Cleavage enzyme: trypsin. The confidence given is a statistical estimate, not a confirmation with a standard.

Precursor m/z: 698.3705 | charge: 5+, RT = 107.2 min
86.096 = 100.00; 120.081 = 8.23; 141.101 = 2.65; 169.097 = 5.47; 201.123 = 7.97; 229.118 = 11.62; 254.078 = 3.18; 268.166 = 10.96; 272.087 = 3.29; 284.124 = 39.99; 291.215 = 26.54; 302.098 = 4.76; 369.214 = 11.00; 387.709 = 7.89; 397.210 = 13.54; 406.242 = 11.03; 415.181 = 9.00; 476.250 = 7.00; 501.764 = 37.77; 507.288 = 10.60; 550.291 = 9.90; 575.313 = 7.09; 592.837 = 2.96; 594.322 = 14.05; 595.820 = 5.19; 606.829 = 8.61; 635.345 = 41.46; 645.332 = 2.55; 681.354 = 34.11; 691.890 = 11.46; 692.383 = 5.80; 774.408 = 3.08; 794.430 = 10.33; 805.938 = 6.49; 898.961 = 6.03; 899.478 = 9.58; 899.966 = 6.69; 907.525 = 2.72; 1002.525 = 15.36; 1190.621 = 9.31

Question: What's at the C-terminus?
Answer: That is lysine (K).

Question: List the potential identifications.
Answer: [iTRAQ4plex]-GHHVAQLDPLGILDADLDSSVPADIISSTDK[iTRAQ4plex]
How sure: secure, 99%
Not ruled out: none

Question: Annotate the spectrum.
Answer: 86.096 is imm L/I, 141.101 is internal PA-CO, 169.097 is internal PA, 201.123 is internal IS, 229.118 is internal LD, 268.166 is internal PLG, 284.124 is internal PAD, 291.215 is y1, 302.098 is internal DAD, 387.709 is b6++, 397.210 is internal PADI, 406.242 is y2, 415.181 is internal LDAD, 476.250 is b3, 501.764 is b8++, 507.288 is y3, 550.291 is b9++, 575.313 is b4, 594.322 is y4, 595.820 is y10++, 606.829 is b10++, 635.345 is b11++, 681.354 is y5, 691.890 is b12++, 774.408 is b6, 794.430 is y6, 805.938 is b14++, 898.961 is b16++, 907.525 is y7, 1002.525 is b8, 1190.621 is y10

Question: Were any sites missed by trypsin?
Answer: None present.

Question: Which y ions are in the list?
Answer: y1, y2, y3, y4, y5, y6, y7 and y10.

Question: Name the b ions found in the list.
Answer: b3, b4, b6, b8, b9, b10, b11, b12, b14 and b16.